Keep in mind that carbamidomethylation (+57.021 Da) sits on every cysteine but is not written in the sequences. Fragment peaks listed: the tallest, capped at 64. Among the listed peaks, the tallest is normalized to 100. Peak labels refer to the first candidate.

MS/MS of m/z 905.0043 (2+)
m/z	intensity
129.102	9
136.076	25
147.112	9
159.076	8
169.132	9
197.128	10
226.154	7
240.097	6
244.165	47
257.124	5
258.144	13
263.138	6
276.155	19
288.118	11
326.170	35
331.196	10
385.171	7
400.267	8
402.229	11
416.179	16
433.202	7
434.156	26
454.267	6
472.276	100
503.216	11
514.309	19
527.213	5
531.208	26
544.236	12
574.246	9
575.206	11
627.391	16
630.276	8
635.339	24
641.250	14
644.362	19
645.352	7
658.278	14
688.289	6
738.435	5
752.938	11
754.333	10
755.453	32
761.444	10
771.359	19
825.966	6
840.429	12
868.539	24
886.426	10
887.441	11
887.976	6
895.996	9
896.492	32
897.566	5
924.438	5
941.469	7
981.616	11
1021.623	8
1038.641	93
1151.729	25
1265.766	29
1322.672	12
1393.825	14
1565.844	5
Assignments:
- y1-18, 129.102
- y1, 147.112
- b2, 159.076
- y2-18, 226.154
- y2, 244.165
- internal QQ, 257.124
- b3, 288.118
- y3, 400.267
- b4, 416.179
- y4, 514.309
- b5-17, 527.213
- b5, 544.236
- y5, 627.391
- b6-17, 641.250
- b6, 658.278
- y6-17, 738.435
- y13-17^2, 752.938
- b7-17, 754.333
- y6, 755.453
- y13^2, 761.444
- b7, 771.359
- y14^2, 825.966
- y7, 868.539
- p-18^2, 895.996
- p-17^2, 896.492
- b9-17, 924.438
- b9, 941.469
- y8, 981.616
- y9-17, 1021.623
- y9, 1038.641
- y10, 1151.729
- y11, 1265.766
- y12, 1393.825
- b14, 1565.844
Candidate: TGEQQNIGLIQLNRPK - 99%
Chemical formula: C77H133N25O25
Theoretical neutral mass: 1807.9904 Da
Bond coverage: 14 of 15
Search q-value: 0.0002
Species: Psylliodes chrysocephalus
Precursor neutral mass: 1807.994 Da
Order not fixed by the main ion series: T1-G2

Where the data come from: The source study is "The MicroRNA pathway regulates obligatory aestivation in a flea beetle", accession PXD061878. Organism: Psylliodes chrysocephalus. Proteolytic enzyme: trypsin. Peptides were fragmented with HCD and the spectra were recorded on Q Exactive.